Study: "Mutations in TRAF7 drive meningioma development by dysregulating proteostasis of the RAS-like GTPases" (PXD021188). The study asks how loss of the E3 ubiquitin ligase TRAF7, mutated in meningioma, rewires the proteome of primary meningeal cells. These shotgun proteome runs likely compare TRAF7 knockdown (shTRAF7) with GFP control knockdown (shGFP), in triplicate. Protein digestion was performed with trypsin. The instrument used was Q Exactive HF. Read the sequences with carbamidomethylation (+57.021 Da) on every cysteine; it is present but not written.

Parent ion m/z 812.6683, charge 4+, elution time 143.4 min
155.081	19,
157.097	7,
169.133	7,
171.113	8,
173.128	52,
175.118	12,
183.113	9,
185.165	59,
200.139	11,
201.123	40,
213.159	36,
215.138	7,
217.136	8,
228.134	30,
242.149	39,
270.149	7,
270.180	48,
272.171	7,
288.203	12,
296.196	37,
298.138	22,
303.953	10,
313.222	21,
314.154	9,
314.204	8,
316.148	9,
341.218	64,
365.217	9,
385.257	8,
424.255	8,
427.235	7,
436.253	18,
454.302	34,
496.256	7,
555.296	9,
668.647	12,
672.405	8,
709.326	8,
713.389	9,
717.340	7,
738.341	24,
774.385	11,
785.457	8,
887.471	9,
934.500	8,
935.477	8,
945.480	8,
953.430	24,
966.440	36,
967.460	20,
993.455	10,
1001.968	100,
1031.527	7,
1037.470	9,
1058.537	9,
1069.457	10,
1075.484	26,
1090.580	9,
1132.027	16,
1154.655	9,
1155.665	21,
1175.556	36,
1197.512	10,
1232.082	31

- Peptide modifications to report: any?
  None to report.

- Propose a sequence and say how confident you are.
  LVGALMTVLSLFPGMIEHGLSDCSQYRPR
Confidence: very high

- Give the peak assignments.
  1001.968  y17^2
341.218  b4
185.165  a2
173.128  internal-TV-CO
270.180  b3
201.123  internal-TV
242.149  internal-GAL
296.196  internal-TVL-H2O
1175.556  y20^2
966.440  y7
213.159  b2
454.302  b5
1232.082  y21^2
228.134  internal-VGA
1075.484  y18^2
738.341  y12^2
953.430  y16^2
298.138  internal-LSD-H2O
313.222  a4
155.081  internal-PG
1132.027  y19^2
175.118  y1
993.455  y17-NH3^2
183.113  internal-TV-H2O
316.148  internal-LSD
314.204  internal-TVL
785.457  b8
171.113  internal-GL
717.340  y18^3
157.097  internal-VG
272.171  y2

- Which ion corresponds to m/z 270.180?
  m/z 270.180 corresponds to b3, i.e. the first 3 residues (LVG), charge 1+.

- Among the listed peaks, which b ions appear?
  b2, b3, b4, b5 and b8.

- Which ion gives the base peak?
  The signal at m/z 1001.968 corresponds to y17^2, namely the last 17 residues (PGMIEHGLSDCSQYRPR), charge 2+.

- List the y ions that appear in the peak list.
  y1, y2, y7, y12, y16, y17, y18, y19, y20 and y21.